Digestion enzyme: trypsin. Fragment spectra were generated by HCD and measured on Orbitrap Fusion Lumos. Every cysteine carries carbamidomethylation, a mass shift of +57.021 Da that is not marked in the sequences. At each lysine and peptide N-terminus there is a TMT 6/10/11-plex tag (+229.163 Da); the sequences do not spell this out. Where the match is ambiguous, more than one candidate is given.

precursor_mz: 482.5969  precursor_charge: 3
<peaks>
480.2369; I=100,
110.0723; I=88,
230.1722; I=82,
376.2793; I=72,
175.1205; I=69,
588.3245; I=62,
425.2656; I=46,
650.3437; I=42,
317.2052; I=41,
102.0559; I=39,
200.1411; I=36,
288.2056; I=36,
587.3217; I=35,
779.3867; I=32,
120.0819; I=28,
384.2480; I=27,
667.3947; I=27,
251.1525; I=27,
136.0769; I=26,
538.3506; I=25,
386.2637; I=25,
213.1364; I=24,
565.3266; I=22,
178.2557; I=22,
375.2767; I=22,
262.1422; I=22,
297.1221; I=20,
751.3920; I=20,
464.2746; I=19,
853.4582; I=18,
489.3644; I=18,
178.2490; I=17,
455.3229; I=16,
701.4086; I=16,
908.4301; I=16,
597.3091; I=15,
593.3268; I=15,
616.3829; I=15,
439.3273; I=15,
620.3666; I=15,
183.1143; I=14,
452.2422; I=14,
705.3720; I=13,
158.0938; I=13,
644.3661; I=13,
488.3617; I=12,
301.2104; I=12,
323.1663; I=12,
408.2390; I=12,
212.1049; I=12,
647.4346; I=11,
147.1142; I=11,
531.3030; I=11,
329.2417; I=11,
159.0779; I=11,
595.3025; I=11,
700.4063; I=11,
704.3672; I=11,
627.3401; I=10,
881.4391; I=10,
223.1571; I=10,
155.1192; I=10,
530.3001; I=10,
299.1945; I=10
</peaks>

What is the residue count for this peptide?
Peptide length = 10 residues.

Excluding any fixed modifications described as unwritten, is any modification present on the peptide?
Yes, the peptide has dioxidation on M2.

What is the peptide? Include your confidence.
SM[Dioxidation]LGEELHLR, probability 0.90

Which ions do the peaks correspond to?
| m/z | ion |
|---|---|
| 102.06 | E immonium |
| 110.07 | H immonium |
| 158.09 | y1-NH3 |
| 175.12 | y1 |
| 213.14 | y3 2+ |
| 223.16 | int(LH-CO) |
| 230.17 | intact tag |
| 251.15 | int(LH) |
| 288.21 | y2 |
| 317.21 | b1 |
| 408.24 | y3-NH3 |
| 425.27 | y3 |
| 452.24 | a2 |
| 480.24 | b2 |
| 538.35 | y4 |
| 565.33 | a3 |
| 593.33 | b3 |
| 650.34 | b4 |
| 667.39 | y5 |
| 751.39 | a5 |
| 779.39 | b5 |
| 853.46 | y7 |
| 908.43 | b6 |

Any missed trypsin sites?
No.

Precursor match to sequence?
The theoretical m/z is 482.5922, which gives an error of +9.8 ppm.

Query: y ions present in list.
y1, y2, y3, y4, y5 and y7.

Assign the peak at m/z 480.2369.
At m/z 480.2369 the ion is b2, which denotes the first 2 residues (SM), charge 1+.